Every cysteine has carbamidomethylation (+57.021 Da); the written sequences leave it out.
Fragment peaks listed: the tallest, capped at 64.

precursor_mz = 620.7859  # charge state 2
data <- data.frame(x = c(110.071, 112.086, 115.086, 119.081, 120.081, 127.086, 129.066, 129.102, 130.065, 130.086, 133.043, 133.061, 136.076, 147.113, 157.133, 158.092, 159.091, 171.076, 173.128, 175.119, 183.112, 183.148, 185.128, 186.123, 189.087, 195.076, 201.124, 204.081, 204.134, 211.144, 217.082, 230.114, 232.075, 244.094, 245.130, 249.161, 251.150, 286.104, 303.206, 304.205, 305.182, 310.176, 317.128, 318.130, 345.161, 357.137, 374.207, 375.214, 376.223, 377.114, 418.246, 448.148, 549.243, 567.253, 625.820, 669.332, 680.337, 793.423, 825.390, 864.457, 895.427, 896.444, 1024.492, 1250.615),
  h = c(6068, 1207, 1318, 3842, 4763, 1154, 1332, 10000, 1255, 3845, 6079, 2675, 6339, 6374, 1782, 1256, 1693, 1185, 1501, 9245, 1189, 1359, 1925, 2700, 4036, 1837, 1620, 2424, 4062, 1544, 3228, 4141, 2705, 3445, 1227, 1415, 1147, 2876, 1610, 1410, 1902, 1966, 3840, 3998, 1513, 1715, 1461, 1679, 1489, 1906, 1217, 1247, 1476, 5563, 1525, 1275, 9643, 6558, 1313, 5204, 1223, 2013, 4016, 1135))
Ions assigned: 175.119 is y1; 567.253 is y4; 680.337 is y5; 793.423 is y6; 864.457 is y7; 1024.492 is y8; 217.082 is b2; 377.114 is b3; 448.148 is b4; 158.092 is y1-NH3; 549.243 is y4-H2O; 189.087 is a2; 345.161 is internal CAI; 112.086 is imm. R-NH3; 133.043 is imm. C(cam); 136.076 is imm. Y
Candidate: SECAILYNDR
Estimated confidence: 0.99
Other contenders: nothing close
PTMs: only the fixed ones; Explained intensity: 37%; Bond coverage: 6 of 9; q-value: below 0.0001; Taxon: Oryctolagus cuniculus; Precursor neutral mass: 1239.557 Da; Residues the ladder does not order: S1-E2, Y7-D9

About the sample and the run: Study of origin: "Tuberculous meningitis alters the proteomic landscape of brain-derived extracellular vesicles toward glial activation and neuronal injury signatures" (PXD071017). Sample source (organism): Oryctolagus cuniculus. Experimental condition: material: brain-derived extracellular vesicles. Proteins were cut into peptides with trypsin. The instrument was Orbitrap Exploris 240.